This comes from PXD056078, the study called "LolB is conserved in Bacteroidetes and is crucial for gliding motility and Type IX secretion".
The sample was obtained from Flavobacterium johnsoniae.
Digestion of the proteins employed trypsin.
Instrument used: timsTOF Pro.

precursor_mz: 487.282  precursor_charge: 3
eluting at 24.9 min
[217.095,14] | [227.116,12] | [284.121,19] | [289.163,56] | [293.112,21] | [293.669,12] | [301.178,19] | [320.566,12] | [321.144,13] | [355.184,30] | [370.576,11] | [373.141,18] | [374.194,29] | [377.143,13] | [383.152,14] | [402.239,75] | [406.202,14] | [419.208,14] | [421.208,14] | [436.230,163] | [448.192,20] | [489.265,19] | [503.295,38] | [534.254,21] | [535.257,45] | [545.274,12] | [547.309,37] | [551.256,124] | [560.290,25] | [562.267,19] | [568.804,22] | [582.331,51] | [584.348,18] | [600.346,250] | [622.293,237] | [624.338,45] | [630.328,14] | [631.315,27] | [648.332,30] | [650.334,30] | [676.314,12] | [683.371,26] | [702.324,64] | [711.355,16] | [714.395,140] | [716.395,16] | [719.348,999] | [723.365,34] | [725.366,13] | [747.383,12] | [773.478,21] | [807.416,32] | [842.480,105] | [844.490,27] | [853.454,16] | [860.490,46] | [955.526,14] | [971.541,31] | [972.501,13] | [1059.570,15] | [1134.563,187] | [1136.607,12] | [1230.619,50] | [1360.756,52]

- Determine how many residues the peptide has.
  Residues: 13.

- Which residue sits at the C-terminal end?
  It is arginine (R).

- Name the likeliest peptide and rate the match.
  {"VIIYEKNPTIGGR": 0.99}

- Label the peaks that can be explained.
  289.163 = y3, 402.239 = y4, 503.295 = y5, 600.346 = y6, 714.395 = y7, 842.480 = y8, 971.541 = y9, 624.338 = y11++, 1360.756 = y12, 860.490 = b7, 582.331 = y6-H2O, 421.208 = internal YEK

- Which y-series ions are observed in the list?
  y3, y4, y5, y6, y7, y8, y9, y11 and y12.

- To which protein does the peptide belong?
  Phytoene desaturase (SAMN05444388_10339, A0A1M5KE73), residues 28 to 40.

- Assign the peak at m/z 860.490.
  Assignment for m/z 860.490: b7, i.e. the first 7 residues (VIIYEKN), charge 1+.